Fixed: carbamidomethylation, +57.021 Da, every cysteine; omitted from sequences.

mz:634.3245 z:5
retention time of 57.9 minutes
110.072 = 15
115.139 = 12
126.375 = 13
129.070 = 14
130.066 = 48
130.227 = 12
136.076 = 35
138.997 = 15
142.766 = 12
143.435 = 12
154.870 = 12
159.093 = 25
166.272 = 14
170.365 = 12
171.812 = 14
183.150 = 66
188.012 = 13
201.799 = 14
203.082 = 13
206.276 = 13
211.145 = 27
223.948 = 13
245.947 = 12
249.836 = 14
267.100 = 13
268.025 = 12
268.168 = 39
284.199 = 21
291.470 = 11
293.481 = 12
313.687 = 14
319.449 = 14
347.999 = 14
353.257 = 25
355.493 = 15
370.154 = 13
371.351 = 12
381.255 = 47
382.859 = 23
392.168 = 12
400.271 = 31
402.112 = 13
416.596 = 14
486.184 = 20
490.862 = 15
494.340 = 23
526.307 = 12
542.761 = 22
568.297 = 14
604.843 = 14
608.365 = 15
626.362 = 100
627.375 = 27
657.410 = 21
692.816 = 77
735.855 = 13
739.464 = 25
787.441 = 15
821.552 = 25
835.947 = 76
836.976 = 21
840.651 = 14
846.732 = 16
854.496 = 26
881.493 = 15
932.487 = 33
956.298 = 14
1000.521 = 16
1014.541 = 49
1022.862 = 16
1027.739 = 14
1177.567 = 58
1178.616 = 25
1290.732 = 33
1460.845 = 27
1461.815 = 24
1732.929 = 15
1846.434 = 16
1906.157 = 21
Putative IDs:
  SCHTGLGRSAGWNIPIGLLYCDLPEPRK: probable
Mods: only the fixed ones; Elemental formula: C139H219N41O40S2; Error: +1.8 ppm; Cleavages seen: 9 of 27; Organism: Homo sapiens; Measured neutral mass: 3166.586 Da; Order not fixed by the main ion series: S1-T4, G5-G11, W12-N13, I16-L19, Y20-D22, P24-E25, P26-K28
Fragment matches:
- 626.362: y5
- 692.816: b13²⁺
- 835.947: y14²⁺
- 1177.567: y9
- 381.255: internal IPIG
- 268.168: internal PIG
- 136.076: immonium Y
- 400.271: y3
- 739.464: y6
- 159.093: immonium W
- 494.340: internal PIGLL
- 542.761: b11²⁺
- 284.199: internal IGL
- 486.184: b4
- 110.072: immonium H
- 787.441: y13²⁺
- 608.365: y5-H2O
- 313.687: y5²⁺

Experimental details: Sample from Homo sapiens. Proteolytic enzyme: trypsin. Fragmentation technique: HCD.